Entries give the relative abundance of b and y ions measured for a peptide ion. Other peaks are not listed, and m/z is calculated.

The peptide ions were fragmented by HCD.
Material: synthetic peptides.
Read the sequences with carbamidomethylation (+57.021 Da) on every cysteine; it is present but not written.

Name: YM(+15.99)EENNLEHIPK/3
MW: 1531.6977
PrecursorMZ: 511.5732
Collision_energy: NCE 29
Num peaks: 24
147.113 193 y1
244.166 999 y2
247.658 116 y4++
311.106 263 b2
312.179 16 y5++
357.250 155 y3
368.721 70 y6++
425.743 38 y7++
440.149 82 b3
482.764 119 y8++
494.309 189 y4
547.285 120 y9++
569.191 81 b4
588.735 179 b9++
611.807 628 y10++
623.351 450 y5
645.277 71 b10++
683.234 123 b5
685.324 493 y11++
736.435 131 y6
797.277 249 b6
850.478 32 y7
964.521 86 y8
1039.404 22 b8

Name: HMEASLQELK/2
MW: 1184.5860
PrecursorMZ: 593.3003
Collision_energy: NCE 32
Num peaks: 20
147.113 440 y1
260.197 479 y2
269.107 999 b2
335.155 80 b6++
389.239 119 y3
398.149 139 b3
399.184 103 b7++
463.705 67 b8++
469.186 129 b4
517.298 125 y4
556.218 174 b5
630.382 71 y5
669.302 221 b6
717.414 156 y6
788.451 299 y7
797.361 294 b7
917.494 901 y8
926.404 502 b8
1039.488 135 b9
1048.534 749 y9

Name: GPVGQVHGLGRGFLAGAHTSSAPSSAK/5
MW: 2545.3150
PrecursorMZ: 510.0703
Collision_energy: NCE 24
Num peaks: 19
147.113 146 y1
155.081 999 b2
245.137 36 y5++
254.150 265 b3
311.171 24 b4
338.182 50 b7++
418.211 121 y9++
477.912 48 y15+++
489.267 235 y5
550.770 48 y12++
560.304 133 y6
571.310 152 b18+++
586.289 104 y13++
624.662 201 y20+++
647.336 193 y7
670.349 193 y21+++
703.371 72 y22+++
734.368 147 y8
835.416 91 y9

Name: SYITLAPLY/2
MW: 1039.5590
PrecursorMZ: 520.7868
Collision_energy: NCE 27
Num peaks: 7
182.081 999 y1
251.103 242 b2
295.165 398 y2
392.218 510 y3
463.255 180 y4
465.234 69 b4
649.356 235 b6

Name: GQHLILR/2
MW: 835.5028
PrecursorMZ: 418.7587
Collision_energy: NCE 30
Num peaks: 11
175.119 249 y1
186.087 143 b2
288.203 160 y2
323.146 218 b3
326.219 999 y5++
401.287 416 y3
436.230 84 b4
514.371 674 y4
549.314 48 b5
651.430 591 y5
662.398 15 b6

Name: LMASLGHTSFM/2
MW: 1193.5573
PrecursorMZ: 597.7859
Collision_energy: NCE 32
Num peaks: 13
150.058 338 y1
245.132 723 b2
297.127 161 y2
316.169 85 b3
622.265 151 y5
679.287 315 y6
792.371 153 y7
811.413 44 b8
879.403 274 y8
898.445 95 b9
950.440 999 y9
1045.514 75 b10
1081.480 415 y10

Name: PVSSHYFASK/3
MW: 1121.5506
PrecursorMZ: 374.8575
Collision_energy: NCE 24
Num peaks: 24
147.113 254 y1
197.128 172 b2
234.145 211 y2
254.629 264 b5++
284.160 27 b3
305.182 206 y3
308.160 46 y5++
336.161 191 b6++
371.193 26 b4
376.690 323 y6++
409.695 131 b7++
420.206 181 y7++
445.214 95 b8++
452.250 375 y4
463.722 999 y8++
488.730 44 b9++
508.251 230 b5
513.256 649 y9++
615.314 334 y5
671.315 44 b6
752.373 63 y6
839.405 56 y7
889.420 27 b8
926.437 52 y8

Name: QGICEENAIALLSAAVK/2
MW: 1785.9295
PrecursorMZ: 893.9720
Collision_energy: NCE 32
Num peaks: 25
147.113 249 y1
186.087 523 b2
246.181 242 y2
299.171 892 b3
317.218 255 y3
388.255 261 y4
459.202 82 b4
475.287 675 y5
588.245 50 b5
588.372 464 y6
701.456 397 y7
717.287 125 b6
744.890 35 y14++
772.493 999 y8
831.330 17 b7
902.367 80 b8
956.614 388 y10
1015.451 74 b9
1070.657 477 y11
1086.488 106 b10
1199.699 391 y12
1328.742 348 y13
1488.773 442 y14
1601.857 30 y15
1658.878 28 y16

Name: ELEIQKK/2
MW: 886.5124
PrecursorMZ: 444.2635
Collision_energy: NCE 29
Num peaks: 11
147.113 540 y1
243.134 265 b2
275.208 40 y2
323.200 42 y5++
372.177 257 b3
403.266 631 y3
485.261 114 b4
516.350 999 y4
645.393 547 y5
741.414 115 b6
758.477 27 y6

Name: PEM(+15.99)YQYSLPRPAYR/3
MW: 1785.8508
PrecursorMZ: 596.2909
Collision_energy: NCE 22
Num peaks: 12
175.119 36 y1
227.103 449 b2
374.138 184 b3
480.275 118 y8++
537.201 51 b4
561.806 141 y9++
625.836 246 y10++
665.260 38 b5
707.367 601 y11++
780.885 999 y12++
806.877 49 b13++
845.406 355 y13++

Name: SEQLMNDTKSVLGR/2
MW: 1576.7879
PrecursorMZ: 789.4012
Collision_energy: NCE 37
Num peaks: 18
175.119 274 y1
217.082 671 b2
232.140 249 y2
345.140 948 b3
345.224 244 y3
444.293 140 y4
458.225 246 b4
495.272 54 y9++
531.325 469 y5
560.793 100 y10++
617.335 66 y11++
659.420 221 y6
760.468 691 y7
875.495 390 y8
989.537 865 y9
1120.578 999 y10
1233.662 450 y11
1361.721 75 y12

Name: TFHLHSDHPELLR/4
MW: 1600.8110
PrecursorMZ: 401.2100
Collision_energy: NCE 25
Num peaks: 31
175.119 56 y1
249.123 44 b2
288.203 39 y2
314.195 999 y5++
318.666 30 b5++
325.819 14 b8+++
368.525 45 y9+++
382.724 54 y6++
386.182 80 b3
401.287 246 y3
406.219 52 y10+++
419.696 17 b7++
440.238 27 y7++
451.906 811 y11+++
483.754 148 y8++
488.225 126 b8++
499.266 25 b4
500.928 544 y12+++
530.330 235 y4
536.752 4 b9++
552.283 243 y9++
601.273 8 b10++
608.825 186 y10++
627.382 258 y5
636.325 11 b5
677.355 10 y11++
723.357 4 b6
764.441 26 y6
838.384 69 b7
879.468 5 y7
966.500 23 y8

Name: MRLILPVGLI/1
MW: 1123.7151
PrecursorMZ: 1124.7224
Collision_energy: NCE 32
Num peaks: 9
288.149 265 b2
401.233 184 b3
498.329 999 y5
514.317 193 b4
611.413 253 y6
627.401 658 b5
823.522 121 b7
880.544 144 b8
993.628 240 b9